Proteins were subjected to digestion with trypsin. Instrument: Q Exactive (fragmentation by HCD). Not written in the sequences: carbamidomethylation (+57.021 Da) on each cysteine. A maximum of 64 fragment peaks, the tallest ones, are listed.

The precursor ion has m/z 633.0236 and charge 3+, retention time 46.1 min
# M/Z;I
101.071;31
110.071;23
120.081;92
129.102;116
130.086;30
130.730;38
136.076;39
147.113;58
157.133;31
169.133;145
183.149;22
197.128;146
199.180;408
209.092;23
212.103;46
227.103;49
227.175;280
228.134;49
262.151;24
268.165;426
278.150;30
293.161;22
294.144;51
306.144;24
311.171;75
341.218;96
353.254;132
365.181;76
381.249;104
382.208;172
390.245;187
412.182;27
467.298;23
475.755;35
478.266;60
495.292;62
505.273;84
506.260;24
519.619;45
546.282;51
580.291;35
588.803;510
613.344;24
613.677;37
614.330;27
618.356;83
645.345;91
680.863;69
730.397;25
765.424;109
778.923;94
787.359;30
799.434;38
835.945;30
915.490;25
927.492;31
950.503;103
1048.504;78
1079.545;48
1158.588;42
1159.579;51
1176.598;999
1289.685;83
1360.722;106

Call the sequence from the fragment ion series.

Given a precursor m/z of 633.0236 and a charge of 3+, the neutral mass equals 1896.049 Da.

y series (read from the C-terminus; start 19.018, water plus a proton):
y1 147.113: +128.095 = K
y3 390.245: +243.132 = a gap, perhaps D + K, or R + S
y4 505.273: +115.028 = D
y5 618.356: +113.083 = L/I
y6 765.424: +147.068 = F
y8 950.503: +185.079 = a gap, perhaps A + N, or G + Q
y9 1079.545: +129.042 = E
y10 1176.598: +97.053 = P
y11 1289.685: +113.087 = L/I
y12 1360.722: +71.037 = A
Spacing between the final y ion and MH+: 536.33 = an unresolved gap

Starting from a proton (1.007), the b series reads from the N-terminus:
b2 227.175: +226.168 = tentatively L/I + L/I
b3 341.218: +114.043 = N

Between the cleavages of b 341.218 and y 1360.722, by the precursor mass: 196.12 = a gap, perhaps P + V

So far the sequence reads {226.168}N{196.12}ALPE{185.079}FLD{243.132}K, with masses in place of the unread parts. Mass does not tell L from I, so L stands for either.

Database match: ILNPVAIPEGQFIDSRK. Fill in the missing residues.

226.168: IL, 226.168 by calculation
196.12: PV, 196.121 by calculation
185.079: GQ, 185.080 by calculation
243.132: SR, 243.133 by calculation
The whole peptide comes to 1896.047 Da, against 1896.049 measured.

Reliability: 99%
Fragment annotation: Imm-Q = 101.07, Imm-F = 120.08, y1-H2O = 129.10, y1-NH3 = 130.09, y1 = 147.11, int PV-CO = 169.13, int PV = 197.13, a2 = 199.18, int PE-H2O = 209.09, int NP = 212.10, int PE = 227.10, b2 = 227.18, int LN = 228.13, int PVA = 268.17, int NPV = 311.17, b3 = 341.22, int PVAI = 381.25, int NPVA = 382.21, y3 = 390.25, int PEGQ = 412.18, y8++ = 475.76, y4 = 505.27, y14+++ = 519.62, y10-NH3++ = 580.29, y10++ = 588.80, y5 = 618.36, y11++ = 645.35, y12++ = 680.86, y13++ = 730.40, y6 = 765.42, y14++ = 778.92, y15++ = 835.95, y8 = 950.50, y9 = 1079.55, y10-H2O = 1158.59, y10-NH3 = 1159.58, y10 = 1176.60, y11 = 1289.69, y12 = 1360.72